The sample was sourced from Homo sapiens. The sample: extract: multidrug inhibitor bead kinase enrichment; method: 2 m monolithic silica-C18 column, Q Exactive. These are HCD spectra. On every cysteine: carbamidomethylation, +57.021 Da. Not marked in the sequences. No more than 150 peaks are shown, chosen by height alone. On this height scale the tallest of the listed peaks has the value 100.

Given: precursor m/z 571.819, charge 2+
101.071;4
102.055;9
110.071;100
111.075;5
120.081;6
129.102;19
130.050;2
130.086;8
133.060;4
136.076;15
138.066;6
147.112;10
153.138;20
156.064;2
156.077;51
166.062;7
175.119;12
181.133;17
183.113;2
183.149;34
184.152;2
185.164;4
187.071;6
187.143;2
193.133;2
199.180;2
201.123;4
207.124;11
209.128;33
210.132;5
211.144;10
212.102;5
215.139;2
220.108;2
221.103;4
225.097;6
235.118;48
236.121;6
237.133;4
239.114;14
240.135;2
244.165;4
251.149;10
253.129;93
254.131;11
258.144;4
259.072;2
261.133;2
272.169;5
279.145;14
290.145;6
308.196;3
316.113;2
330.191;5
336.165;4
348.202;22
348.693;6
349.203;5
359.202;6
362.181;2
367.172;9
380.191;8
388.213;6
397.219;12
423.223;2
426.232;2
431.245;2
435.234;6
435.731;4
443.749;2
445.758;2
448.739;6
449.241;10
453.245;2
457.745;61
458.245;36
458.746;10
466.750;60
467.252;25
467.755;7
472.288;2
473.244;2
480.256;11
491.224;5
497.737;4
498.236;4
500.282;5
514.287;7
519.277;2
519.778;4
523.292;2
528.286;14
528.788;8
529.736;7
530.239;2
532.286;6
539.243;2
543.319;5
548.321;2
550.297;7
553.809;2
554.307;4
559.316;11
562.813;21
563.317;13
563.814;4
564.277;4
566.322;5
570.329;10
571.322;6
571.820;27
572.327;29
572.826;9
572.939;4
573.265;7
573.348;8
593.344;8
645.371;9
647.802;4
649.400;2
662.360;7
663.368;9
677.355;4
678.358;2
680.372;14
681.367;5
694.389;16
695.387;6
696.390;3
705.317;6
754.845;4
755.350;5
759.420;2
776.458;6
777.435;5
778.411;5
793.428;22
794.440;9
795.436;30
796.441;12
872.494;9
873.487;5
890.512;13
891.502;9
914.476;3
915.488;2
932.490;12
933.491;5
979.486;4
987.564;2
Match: PIHTTILNPH (0.99)
Mods: none | Elemental formula: C52H83N15O14 | Share of listed intensity explained: 62% | Backbone bonds with an ion: 9 of 9 | Measured neutral mass: 1141.623 Da | Order not fixed by the main ion series: none
What each peak is: immonium H 110.07 | immonium H 13C 111.08 | y1-H2O 138.07 | y1 156.08 | a2 183.15 | a2 13C 184.15 | TI-CO internal 187.14 | b2-H2O 193.13 | b2 211.14 | NP internal 212.10 | TI internal 215.14 | HT-H2O internal 221.10 | y2-H2O 235.12 | y2-H2O 13C 236.12 | HT internal 239.11 | IH internal 251.15 | y2 253.13 | y2 13C 254.13 | b3-H2O 330.19 | b3 348.20 | b3 13C 349.20 | y3 367.17 | b8^2 445.76 | IHTT internal 453.25 | y8-H2O^2 457.75 | y8-H2O^2 13C 458.25 | y8-H2O^2 13C2 458.75 | y8^2 466.75 | y8^2 13C 467.25 | y8^2 13C2 467.76 | y4 480.26 | y9-H2O^2 514.29 | y9^2 523.29 | b5-H2O 532.29 | b5 550.30 | prec-H2O^2 562.81 | prec-H2O^2 13C 563.32 | prec-H2O^2 13C2 563.81 | prec^2 571.82 | prec^2 13C 572.33 | prec^2 13C2 572.83 | y5 593.34 | b6-H2O 645.37 | y6-NH3 677.36 | y6-NH3 13C 678.36 | y6 694.39 | y6 13C 695.39 | y6 13C2 696.39 | y7-NH3 778.41 | y7 795.44 | y7 13C 796.44 | b8-H2O 872.49 | b8-NH3 873.49 | b8 890.51 | y8-H2O 914.48 | y8 932.49 | y8 13C 933.49 | b9 987.56